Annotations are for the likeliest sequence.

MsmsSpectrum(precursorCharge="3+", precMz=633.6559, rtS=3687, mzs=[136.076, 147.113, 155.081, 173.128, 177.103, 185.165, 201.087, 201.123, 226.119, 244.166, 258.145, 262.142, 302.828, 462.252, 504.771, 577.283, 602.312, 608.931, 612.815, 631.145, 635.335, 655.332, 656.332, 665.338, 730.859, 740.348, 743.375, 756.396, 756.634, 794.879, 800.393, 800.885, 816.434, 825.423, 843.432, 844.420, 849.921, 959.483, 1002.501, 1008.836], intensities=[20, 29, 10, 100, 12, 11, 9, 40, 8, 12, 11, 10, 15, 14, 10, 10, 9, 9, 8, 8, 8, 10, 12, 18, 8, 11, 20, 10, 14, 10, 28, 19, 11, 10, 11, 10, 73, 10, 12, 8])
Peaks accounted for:
mz,ion
136.08,immonium Y
147.11,y1
173.13,a2
201.12,b2
262.14,y2
462.25,y4
577.28,y5
740.35,y6
800.39,y14^2
849.92,y15^2
Best hit: TVVTVREGMSVYDSLDK
Conf.: 90%
Mods: none
Molecular formula: C81H135N21O29S
Error: +0.2 ppm
Bonds covered: 7 of 16
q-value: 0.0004
Source protein: Serine/threonine-protein kinase A-Raf (Araf, P04627)
Position in protein: 31-47
Organism: Mus musculus
Observed mass: 1897.946 Da
Residues whose order the peaks leave open: T1-V2, T4-V11, S14-L15

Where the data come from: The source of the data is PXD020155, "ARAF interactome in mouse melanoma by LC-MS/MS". The specimen is from Mus musculus. Digest: trypsin. Fragmentation was carried out by HCD, with Q Exactive HF-X as the instrument.